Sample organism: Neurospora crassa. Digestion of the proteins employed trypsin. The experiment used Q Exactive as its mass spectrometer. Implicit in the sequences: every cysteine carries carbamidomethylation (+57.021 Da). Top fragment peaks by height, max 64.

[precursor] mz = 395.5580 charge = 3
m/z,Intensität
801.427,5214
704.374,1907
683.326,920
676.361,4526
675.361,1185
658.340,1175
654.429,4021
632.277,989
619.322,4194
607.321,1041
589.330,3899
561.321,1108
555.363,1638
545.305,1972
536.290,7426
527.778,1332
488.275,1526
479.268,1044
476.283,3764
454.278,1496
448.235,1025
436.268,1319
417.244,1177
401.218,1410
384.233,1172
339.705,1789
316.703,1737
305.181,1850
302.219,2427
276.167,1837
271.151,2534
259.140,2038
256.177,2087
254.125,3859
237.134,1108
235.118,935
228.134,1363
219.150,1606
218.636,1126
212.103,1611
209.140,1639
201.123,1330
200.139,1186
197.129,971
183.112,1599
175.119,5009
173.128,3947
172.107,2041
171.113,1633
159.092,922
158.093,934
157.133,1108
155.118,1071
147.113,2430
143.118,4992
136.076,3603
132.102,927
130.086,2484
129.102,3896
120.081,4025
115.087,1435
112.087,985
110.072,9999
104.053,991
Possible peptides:
1. INRPPMSISR[+14.0157], probability 40%
2. another sequence or form, probability 60%
Annotation: Imm-M at 104.053; Imm-R-NH3 at 112.087; y1-NH3+ at 172.107; a2+ at 200.139; b2+ at 228.134; y2-NH3+ at 259.140; y2+ at 276.167; b3+ at 384.233; y7++ at 401.218; y4+ at 476.283; y8++ at 479.268; y9-NH3++ at 527.778; y9++ at 536.290; y5+ at 607.321; y6+ at 704.374; y7+ at 801.427